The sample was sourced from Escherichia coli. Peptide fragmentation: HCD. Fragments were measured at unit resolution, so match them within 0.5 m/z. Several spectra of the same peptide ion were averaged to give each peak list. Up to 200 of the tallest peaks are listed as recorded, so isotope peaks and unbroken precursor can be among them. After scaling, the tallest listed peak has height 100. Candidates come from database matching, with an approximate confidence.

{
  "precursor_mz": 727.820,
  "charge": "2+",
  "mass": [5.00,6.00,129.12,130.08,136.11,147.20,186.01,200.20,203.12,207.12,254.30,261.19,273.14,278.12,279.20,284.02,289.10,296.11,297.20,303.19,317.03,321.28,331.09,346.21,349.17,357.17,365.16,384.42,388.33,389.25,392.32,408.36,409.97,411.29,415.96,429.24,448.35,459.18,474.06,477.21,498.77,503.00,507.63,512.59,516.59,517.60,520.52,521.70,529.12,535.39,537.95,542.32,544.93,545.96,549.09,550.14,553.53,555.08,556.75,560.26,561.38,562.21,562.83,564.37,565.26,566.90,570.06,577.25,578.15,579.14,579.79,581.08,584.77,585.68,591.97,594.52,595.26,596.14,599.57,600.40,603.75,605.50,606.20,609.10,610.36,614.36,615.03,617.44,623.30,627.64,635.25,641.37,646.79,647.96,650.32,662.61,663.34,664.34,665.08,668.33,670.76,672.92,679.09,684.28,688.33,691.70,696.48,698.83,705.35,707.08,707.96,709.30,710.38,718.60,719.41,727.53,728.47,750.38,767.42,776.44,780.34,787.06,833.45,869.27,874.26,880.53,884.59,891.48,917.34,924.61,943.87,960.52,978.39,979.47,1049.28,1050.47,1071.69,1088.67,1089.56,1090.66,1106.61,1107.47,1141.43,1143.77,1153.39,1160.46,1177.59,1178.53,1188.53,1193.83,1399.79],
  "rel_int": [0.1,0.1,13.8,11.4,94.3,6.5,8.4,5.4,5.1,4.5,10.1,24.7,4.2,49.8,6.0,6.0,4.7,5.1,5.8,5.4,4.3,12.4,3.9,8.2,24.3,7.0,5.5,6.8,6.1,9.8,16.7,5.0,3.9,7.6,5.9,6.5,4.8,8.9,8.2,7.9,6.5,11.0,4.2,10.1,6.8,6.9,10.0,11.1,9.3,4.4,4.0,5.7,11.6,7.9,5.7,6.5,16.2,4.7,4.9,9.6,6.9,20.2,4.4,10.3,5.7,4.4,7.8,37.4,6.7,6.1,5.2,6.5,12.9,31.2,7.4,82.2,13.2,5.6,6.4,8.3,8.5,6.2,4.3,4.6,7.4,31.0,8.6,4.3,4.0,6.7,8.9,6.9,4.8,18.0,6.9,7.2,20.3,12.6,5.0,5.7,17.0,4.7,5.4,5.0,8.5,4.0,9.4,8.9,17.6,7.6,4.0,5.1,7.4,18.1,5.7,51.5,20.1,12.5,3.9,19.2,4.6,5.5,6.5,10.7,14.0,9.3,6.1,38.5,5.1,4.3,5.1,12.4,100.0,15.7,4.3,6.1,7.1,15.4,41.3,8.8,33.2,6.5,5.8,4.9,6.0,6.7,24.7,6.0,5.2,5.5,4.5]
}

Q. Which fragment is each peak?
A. 129.12 y1-H2O, 136.11 Imm-Y, 147.20 y1, 261.19 y2, 278.12 b3, 321.28 a4, 331.09 b4-H2O, 349.17 b4, 392.32 y3, 459.18 b5-H2O, 477.21 b5, 544.93 y10-H2O²⁺, 560.26 y5-NH3, 564.37 b6, 577.25 y5, 578.15 y5+i, 670.76 y12²⁺, 688.33 y6-NH3, 705.35 y6, 750.38 b8, 776.44 y7, 891.48 y8, 917.34 b10-H2O, 960.52 y9-H2O, 978.39 y9, 979.47 y9+i, 1106.61 y10, 1107.47 y10+i, 1177.59 y11, 1178.53 y11+i

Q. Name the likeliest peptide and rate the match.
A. GGYAQSDAQGQMNK 99%

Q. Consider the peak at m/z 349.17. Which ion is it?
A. The ion observed at m/z 349.17 is b4. It represents the first 4 residues (GGYA), charge 1+.

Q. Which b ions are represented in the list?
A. b3, b4, b5, b6 and b8.

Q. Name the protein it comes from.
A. Outer membrane protein X (ompX, P0A917), residues 30 to 43.